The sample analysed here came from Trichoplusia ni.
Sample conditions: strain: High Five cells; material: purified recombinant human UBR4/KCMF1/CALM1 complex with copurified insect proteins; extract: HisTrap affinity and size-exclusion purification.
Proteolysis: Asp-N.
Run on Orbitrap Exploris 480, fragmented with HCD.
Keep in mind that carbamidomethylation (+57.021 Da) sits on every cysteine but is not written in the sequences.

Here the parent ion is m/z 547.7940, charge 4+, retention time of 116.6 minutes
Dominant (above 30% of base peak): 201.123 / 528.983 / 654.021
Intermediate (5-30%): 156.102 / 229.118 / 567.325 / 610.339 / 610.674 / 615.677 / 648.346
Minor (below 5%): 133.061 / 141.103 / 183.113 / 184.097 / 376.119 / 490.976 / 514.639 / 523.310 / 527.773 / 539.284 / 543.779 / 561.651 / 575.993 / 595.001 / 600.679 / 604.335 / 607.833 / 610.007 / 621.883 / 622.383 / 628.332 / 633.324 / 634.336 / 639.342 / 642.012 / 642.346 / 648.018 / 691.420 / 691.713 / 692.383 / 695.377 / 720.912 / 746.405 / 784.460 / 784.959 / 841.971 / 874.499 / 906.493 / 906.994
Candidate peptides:
- DIMEDWRLVRKLLERTD (prob. 0.99)
Modified residues: none; Formula: C95H158N28O29S; Precursor error: -0.1 ppm; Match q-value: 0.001; Observed mass: 2187.147 Da
Peak identities: [(654.021, "y15^3+"), (201.123, "a2"), (528.983, "y12^3+"), (610.674, "y14^3+ M+1"), (610.339, "y14^3+"), (229.118, "b2"), (567.325, "y13^3+"), (691.713, "y16^3+"), (841.971, "y13-17^2+"), (906.994, "y14-17^2+ M+1"), (874.499, "y7"), (906.493, "y14-17^2+"), (376.119, "internal MED"), (784.959, "y12-17^2+ M+1"), (633.324, "y5"), (784.460, "y12-17^2+"), (746.405, "y6"), (621.883, "y10^2+"), (691.420, "y11-17^2+")]